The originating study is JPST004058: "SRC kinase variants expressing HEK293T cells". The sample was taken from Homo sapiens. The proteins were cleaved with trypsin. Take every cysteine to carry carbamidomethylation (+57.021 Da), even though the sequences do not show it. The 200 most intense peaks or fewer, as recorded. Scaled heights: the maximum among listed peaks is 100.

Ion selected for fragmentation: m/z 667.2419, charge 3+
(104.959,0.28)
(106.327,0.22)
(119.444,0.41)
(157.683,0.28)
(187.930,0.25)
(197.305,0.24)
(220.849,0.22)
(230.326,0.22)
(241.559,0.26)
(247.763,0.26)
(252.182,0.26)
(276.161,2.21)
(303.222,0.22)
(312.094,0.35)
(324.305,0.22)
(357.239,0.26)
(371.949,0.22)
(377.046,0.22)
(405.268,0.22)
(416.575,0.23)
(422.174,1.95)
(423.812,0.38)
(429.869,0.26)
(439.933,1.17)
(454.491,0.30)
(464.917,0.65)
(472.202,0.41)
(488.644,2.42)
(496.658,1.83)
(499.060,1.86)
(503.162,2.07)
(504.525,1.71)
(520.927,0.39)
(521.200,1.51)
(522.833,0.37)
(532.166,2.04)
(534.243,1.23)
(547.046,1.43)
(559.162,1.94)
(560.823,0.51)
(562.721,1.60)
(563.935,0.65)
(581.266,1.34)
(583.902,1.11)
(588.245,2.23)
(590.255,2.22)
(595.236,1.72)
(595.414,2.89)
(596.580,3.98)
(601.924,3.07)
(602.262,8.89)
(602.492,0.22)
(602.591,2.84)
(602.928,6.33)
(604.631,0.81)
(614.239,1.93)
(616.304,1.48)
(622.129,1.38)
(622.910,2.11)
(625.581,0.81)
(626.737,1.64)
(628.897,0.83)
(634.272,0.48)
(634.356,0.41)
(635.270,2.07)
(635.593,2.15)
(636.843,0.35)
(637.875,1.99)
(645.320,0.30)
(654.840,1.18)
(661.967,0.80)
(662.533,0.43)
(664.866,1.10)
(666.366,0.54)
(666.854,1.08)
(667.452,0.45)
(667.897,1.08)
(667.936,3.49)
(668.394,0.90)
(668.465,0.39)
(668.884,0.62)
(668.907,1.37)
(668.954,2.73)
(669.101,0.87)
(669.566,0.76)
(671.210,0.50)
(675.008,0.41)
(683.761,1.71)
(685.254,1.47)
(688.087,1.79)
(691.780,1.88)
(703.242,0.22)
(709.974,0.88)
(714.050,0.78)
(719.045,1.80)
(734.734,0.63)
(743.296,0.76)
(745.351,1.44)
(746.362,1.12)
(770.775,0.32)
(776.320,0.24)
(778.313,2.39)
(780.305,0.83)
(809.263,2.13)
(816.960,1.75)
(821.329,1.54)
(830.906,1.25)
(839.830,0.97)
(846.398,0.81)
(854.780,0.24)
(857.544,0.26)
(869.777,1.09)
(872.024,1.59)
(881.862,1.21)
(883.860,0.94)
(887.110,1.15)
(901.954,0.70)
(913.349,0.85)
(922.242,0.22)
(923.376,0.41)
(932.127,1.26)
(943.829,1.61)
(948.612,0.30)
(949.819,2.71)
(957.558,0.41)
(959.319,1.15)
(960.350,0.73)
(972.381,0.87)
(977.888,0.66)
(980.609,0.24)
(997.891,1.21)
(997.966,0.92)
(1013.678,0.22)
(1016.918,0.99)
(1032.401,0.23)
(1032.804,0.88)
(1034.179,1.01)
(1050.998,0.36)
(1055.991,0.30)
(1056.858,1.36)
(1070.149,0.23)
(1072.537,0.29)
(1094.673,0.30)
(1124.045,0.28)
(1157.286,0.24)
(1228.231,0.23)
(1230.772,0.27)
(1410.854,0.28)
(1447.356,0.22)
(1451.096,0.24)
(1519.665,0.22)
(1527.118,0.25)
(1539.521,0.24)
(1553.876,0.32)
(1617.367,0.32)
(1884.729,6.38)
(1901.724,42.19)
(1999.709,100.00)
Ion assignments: 534.243 y4, 778.313 y6 +ED, 959.319 y7 +T[Phospho], 616.304 b5, 745.351 b6 +E, 521.200 b8++ +S[Phospho]E, 562.721 b9-H3PO4++, 1999.709 prec
Candidate: KRSEDES[Phospho]ET[Phospho]EDEEEK, probability 0.90
Modified residues: phosphorylation on S7 and phosphorylation on T9
Explained intensity: 35%
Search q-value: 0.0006
Neutral mass: 1998.704 Da